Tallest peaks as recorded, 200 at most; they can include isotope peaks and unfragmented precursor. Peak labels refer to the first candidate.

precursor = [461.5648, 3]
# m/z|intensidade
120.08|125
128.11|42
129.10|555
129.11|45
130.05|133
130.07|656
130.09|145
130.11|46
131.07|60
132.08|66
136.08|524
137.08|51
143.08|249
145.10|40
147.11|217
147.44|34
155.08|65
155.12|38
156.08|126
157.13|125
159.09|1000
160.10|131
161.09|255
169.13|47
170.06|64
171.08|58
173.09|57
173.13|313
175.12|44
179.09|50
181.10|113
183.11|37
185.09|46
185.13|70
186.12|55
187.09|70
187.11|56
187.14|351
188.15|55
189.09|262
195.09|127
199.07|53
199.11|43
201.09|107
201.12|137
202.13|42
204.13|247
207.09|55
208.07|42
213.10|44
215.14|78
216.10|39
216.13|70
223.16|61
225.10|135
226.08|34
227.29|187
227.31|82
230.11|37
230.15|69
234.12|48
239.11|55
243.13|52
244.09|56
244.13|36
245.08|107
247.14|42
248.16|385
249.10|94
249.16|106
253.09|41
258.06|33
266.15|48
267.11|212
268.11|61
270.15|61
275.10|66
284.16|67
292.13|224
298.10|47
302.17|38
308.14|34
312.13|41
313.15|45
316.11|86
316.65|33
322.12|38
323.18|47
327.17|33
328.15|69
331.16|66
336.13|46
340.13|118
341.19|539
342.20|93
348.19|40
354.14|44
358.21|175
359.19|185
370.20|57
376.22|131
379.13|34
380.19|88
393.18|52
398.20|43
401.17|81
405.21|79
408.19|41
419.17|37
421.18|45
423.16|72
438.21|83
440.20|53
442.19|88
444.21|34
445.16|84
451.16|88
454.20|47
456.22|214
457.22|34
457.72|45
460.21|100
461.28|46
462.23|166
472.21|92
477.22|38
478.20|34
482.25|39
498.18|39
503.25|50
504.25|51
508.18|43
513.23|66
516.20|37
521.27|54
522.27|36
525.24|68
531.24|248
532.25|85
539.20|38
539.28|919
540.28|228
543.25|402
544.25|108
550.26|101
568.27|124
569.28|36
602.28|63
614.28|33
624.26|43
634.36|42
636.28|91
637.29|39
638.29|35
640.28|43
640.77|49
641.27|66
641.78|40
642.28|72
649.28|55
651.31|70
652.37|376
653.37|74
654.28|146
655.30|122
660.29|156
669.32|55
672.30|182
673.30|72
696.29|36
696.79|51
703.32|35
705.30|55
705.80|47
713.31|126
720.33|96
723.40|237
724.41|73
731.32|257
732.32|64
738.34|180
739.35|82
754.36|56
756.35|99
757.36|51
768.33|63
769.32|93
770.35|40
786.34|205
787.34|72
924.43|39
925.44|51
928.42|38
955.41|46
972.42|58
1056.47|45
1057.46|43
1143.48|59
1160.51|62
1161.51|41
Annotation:
y1 147.11
y2 248.16
y3 376.22
y4 539.28
y4^2+ 270.15
y5 652.37
y6 723.40
b2 216.13
b3 331.16
b5 531.24
b6 660.29
b7 731.32
b10^2+ 568.27
y1-H2O 129.10
y1-NH3 130.09
y2-H2O 230.15
y3-H2O 358.21
y3-NH3 359.19
y4-H2O 521.27
y5-H2O 634.36
b2-NH3 199.11
b3-H2O 313.15
b4-H2O 442.19
b5-H2O 513.23
b6-H2O 642.28
b7-H2O 713.31
a5 503.25
a7 703.32
int(DEA-H2O) 298.10
int(DEA) 316.11
int(ALY) 348.19
int(YQT) 393.18
int(EAEA) 401.17
int(LYQ) 405.21
int(KDEA) 444.21
int(DEAE) 445.16
imm. Y 136.08
imm. Y M+1 137.08
y2 M+1 249.16
b5 M+1 532.25
y4 M+1 540.28
y5 M+1 653.37
y6 M+1 724.41
b7 M+1 732.32
Candidates:
1) SKDEAEALYQTK - 99%
Mods: none
Formula: C59H95N15O23
Monoisotopic mass: 1381.6725 Da
Share of listed intensity explained: 32%
Neutral mass: 1381.673 Da

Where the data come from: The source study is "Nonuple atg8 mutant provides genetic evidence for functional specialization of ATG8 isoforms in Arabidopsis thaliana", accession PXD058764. The sample material stems from Arabidopsis thaliana. Experimental condition: strain: Col-0; material: seedlings, 7-day-old; extract: streptavidin pull-down of biotinylated proteins, on-bead trypsin digest. Proteins were subjected to digestion with trypsin. Run on Orbitrap Exploris 480, fragmented with HCD.